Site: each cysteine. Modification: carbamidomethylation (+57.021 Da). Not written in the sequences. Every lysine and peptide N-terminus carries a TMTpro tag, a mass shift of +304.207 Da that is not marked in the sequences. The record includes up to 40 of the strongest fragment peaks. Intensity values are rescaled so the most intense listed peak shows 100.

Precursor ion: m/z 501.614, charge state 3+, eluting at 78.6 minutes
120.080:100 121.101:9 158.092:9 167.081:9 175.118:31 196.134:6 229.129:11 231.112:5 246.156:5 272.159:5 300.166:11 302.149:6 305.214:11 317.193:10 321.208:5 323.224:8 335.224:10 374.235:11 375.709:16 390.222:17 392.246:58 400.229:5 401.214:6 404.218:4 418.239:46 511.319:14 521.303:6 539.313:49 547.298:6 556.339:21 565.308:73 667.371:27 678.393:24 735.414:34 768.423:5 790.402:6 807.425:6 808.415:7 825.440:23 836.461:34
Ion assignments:
120.080 → F immonium
565.308 → y5
392.246 → b1
539.313 → b2
418.239 → y4
735.414 → y7
836.461 → y8
175.118 → y1
667.371 → b3
678.393 → y6
825.440 → b5
511.319 → a2
305.214 → whole tag
229.129 → y2-NH3
300.166 → y3-NH3
317.193 → y3
158.092 → y1-NH3
808.415 → b5-NH3
521.303 → b2-H2O
401.214 → y4-NH3
547.298 → y5-H2O
807.425 → b5-H2O
768.423 → b4
272.159 → internal TGL
246.156 → y2
400.229 → y4-H2O
Sequences that fit:
- SFQTGLFTAAR [99%]
Monoisotopic mass: 1501.8214 Da | Bond coverage: 10 of 10 | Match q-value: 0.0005

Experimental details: The biological material was derived from Homo sapiens. The peptides come from proteins digested with trypsin. Instrument: Orbitrap Exploris 480, HCD.